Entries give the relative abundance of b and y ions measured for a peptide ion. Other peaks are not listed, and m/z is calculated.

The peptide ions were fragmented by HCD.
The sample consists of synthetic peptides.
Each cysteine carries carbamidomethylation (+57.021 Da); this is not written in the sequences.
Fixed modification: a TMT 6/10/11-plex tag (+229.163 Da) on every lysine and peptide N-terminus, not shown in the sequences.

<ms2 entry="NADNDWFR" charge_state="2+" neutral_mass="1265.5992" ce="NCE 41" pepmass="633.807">
<MZ>759.347 508.267 175.119 530.277 737.337 344.213 415.250 644.320 322.187 923.401 945.426 623.294 852.363</MZ>
<rel>100 93 75 46 35 29 18 18 13 6 6 4 3</rel>
<label>"b5" "y3" "y1" "b3" "y5" "b1" "b2" "b4" "y2" "y7" "b6" "y4" "y6"</label>
</ms2>

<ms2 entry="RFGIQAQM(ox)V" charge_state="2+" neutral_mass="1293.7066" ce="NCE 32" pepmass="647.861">
<MZ>515.803 589.321 265.122 1030.599 416.256 451.774 902.541 386.271 831.504 703.445 393.180 118.086 464.217 533.340</MZ>
<rel>100 37 25 18 15 15 11 10 10 8 4 2 2 2</rel>
<label>"b7(2+)" "b8(2+)" "y2" "b7" "b5(2+)" "b6(2+)" "b6" "b1" "b5" "b4" "y3" "y1" "y4" "b2"</label>
</ms2>

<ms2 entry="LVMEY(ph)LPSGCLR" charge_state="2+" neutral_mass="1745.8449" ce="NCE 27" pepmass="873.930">
<MZ>442.323 343.254 689.340 1058.520 505.255 573.363 1305.537 175.119 702.406 1404.605 945.435 1045.454 1174.496 802.424 448.234 288.203 1572.740 1242.604 1459.656 592.287 1299.626</MZ>
<rel>100 88 51 37 34 34 32 30 28 19 16 16 13 12 11 10 7 5 5 4 3</rel>
<label>"b2" "b1" "y6" "b6" "y4" "b3" "y10" "y1" "b4" "y11" "b5" "y8" "y9" "y7" "y3" "y2" "b11" "b8" "b10" "y5" "b9"</label>
</ms2>

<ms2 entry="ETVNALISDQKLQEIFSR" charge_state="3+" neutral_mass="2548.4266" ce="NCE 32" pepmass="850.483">
<MZ>689.406 857.493 744.409 829.480 1172.636 359.213 522.303 1014.573 175.119 559.329 673.372 790.436 886.022 1096.118 409.219 460.260 746.920 779.405 846.978 892.489 970.577 996.060 1188.165 651.346 950.051 1057.609 1071.115</MZ>
<rel>100 26 22 22 22 17 17 17 13 13 13 13 13 13 9 9 9 9 9 9 9 9 9 4 4 4 4</rel>
<label>"y9(2+)" "b6" "b5" "b11(2+)" "b9" "b1" "y4" "b14(2+)" "y1" "b3" "b4" "y11(2+)" "b12(2+)" "y17(2+)" "y3" "b2" "y10(2+)" "y6" "y12(2+)" "y7" "b7" "y15(2+)" "b17(2+)" "y5" "b13(2+)" "b8" "b15(2+)"</label>
</ms2>

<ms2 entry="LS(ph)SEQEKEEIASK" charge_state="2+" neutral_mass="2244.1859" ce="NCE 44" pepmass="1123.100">
<MZ>463.308 534.345 376.276 343.254 647.429 776.472 905.514 631.890 1262.772</MZ>
<rel>100 83 82 78 31 22 20 10 7</rel>
<label>"y2" "y3" "y1" "b1" "y4" "y5" "y6" "y7(2+)" "y7"</label>
</ms2>

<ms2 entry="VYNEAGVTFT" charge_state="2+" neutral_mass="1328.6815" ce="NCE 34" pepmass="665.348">
<MZ>863.446 735.387 806.425 962.514 267.134 1063.562 606.345 329.239 492.302 120.066</MZ>
<rel>100 45 40 34 23 15 14 10 7 2</rel>
<label>"b6" "b4" "b5" "b7" "y2" "b8" "b3" "b1" "b2" "y1"</label>
</ms2>